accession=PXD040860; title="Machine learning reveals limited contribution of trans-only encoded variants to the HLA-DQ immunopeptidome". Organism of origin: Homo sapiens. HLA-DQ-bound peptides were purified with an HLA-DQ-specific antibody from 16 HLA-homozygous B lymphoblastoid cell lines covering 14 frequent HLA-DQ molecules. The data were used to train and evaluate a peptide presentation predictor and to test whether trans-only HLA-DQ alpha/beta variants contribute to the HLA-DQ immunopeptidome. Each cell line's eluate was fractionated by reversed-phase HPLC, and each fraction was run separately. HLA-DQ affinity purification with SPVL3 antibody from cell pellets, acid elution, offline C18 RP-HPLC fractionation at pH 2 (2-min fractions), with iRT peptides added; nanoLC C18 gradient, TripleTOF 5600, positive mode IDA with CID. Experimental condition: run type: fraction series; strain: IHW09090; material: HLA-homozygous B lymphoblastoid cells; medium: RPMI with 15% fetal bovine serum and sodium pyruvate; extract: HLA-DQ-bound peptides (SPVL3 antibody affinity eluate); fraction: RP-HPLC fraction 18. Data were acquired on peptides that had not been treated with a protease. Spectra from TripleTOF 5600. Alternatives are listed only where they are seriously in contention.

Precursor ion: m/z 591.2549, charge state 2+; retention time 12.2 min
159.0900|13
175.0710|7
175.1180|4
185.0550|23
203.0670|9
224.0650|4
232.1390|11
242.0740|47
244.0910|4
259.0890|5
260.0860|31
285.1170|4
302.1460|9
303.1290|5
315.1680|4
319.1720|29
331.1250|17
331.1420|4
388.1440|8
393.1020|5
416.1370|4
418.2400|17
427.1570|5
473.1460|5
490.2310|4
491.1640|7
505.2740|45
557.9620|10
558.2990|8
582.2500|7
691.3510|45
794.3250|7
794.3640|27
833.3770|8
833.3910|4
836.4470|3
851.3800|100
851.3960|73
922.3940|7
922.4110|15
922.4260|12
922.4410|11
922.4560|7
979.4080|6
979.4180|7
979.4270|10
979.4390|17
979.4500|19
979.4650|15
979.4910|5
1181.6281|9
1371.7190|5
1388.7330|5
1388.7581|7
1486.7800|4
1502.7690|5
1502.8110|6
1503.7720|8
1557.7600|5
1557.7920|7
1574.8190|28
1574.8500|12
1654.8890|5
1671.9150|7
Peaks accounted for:
175.1180 → y1 +R
232.1390 → y2 +G
319.1720 → y3 +S
418.2400 → y4 +V
505.2740 → y5 +S
691.3510 → y6 +W
794.3640 → y7 +C
851.3800 → y8 +G
922.4260 → y9 +A
979.4390 → y10 +G
490.2310 → y10++
203.0670 → b2 +DS
260.0860 → b3 +G
331.1250 → b4 +A
388.1440 → b5 +G
491.1640 → b6 +C
302.1460 → y3-NH3
833.3770 → y8-H2O
185.0550 → b2-H2O
242.0740 → b3-H2O
473.1460 → b6-H2O
175.0710 → a2
303.1290 → a4
582.2500 → p-H2O++
159.0900 → immonium W
Match: DSGAGCWSVSGR
Estimated probability: 0.99
Mods: none; Monoisotopic mass: 1180.4931 Da; Precursor mass error: +1.8 ppm; Explained intensity: 59%; Cleavages seen: 10 of 11; Protein's organism: Homo sapiens; Residues the ladder does not order: D1-S2